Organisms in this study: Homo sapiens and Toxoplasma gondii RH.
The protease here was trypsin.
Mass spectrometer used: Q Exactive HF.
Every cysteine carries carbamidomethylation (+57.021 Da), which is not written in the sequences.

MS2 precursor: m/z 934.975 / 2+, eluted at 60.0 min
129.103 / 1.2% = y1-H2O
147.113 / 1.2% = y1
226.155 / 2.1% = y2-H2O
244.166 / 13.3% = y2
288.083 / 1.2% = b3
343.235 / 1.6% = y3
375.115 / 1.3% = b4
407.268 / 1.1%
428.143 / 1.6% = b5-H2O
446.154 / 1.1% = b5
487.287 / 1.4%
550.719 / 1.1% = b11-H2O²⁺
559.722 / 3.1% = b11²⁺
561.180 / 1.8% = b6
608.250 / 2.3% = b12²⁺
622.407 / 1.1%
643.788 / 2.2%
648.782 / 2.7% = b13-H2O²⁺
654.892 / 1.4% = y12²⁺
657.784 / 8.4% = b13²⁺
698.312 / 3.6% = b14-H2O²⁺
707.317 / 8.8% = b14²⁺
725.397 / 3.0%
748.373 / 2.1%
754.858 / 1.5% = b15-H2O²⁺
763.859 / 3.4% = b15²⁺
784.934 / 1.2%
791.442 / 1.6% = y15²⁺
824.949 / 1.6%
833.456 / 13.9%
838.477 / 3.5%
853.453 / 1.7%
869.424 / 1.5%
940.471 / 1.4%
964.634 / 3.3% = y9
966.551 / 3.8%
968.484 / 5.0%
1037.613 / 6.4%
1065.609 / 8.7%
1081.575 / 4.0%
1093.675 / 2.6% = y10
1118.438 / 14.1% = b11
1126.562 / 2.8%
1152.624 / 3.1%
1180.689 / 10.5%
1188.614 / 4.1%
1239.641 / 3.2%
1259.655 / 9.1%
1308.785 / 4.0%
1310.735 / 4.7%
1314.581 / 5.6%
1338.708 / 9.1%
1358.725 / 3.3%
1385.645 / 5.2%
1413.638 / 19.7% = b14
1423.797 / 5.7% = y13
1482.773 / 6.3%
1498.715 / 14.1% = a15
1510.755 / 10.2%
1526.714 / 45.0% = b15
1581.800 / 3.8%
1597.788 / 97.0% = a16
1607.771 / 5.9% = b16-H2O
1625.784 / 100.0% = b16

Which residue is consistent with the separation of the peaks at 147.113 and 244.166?
Subtraction gives 97.053, which matches the residue mass of proline (P) (97.053).

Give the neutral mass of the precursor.
Neutral mass: 1867.935 Da; formula: (m/z − 1.00728) × 2.

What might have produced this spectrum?
DGDSADQSEGRPVVLVPK
Confidence: 99%
Next best: n/a

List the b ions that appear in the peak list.
b3, b4, b5, b6, b11, b12, b13, b14, b15 and b16.

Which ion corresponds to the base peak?
You are looking at b16 at m/z 1625.784, which corresponds to the first 16 residues (DGDSADQSEGRPVVLV), charge 1+.

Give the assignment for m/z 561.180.
The ion observed at m/z 561.180 is b6. It represents the first 6 residues (DGDSAD), charge 1+.

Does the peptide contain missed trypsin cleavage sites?
Missed cleavages: none.